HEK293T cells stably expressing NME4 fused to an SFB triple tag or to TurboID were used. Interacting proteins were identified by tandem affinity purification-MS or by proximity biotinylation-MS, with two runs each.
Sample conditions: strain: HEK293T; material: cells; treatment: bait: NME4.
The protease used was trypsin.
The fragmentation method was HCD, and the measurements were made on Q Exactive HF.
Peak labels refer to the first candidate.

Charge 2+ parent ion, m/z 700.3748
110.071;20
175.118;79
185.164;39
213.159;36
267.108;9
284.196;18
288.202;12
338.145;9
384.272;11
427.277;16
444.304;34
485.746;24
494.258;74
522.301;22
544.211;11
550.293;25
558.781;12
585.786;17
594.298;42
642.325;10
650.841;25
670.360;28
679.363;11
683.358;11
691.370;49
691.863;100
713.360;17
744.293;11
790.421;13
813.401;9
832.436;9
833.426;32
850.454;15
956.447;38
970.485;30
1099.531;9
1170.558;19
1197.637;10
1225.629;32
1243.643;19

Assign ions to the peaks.
y_1 +R at 175.118 | y_3 +LR at 444.304 | y_6 +YQD at 850.454 | y_7++ +H at 494.258 | y_8++ +E at 558.781 | y_9++ +A at 594.298 | y_10++ +L at 650.841 | b_2 +VL at 213.159 | b_3 +A at 284.196 | b_5 +EH at 550.293 | b_6 +Y at 713.360 | b_8 +QD at 956.447 | b_10 +LR at 1225.629 | y_3-NH3 at 427.277 | y_5-NH3 at 670.360 | y_6-H2O at 832.436 | y_6-NH3 at 833.426 | y_7-NH3 at 970.485 | y_7-NH3++ at 485.746 | y_8-NH3 at 1099.531 | y_9-NH3 at 1170.558 | y_9-NH3++ at 585.786 | y_10-NH3++ at 642.325 | a_2 at 185.164 | a_5 at 522.301 | a_10 at 1197.637 | precursor-H2O++ at 691.370 | precursor-NH3++ at 691.863 | int EH at 267.108 | int AEH at 338.145 | int HYQD at 544.211 | H immonium at 110.071

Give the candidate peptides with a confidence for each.
VLAEHYQDLRR (prob. 99%)

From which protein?
Nucleoside diphosphate kinase, mitochondrial (NME4, O00746), residues 80 to 90.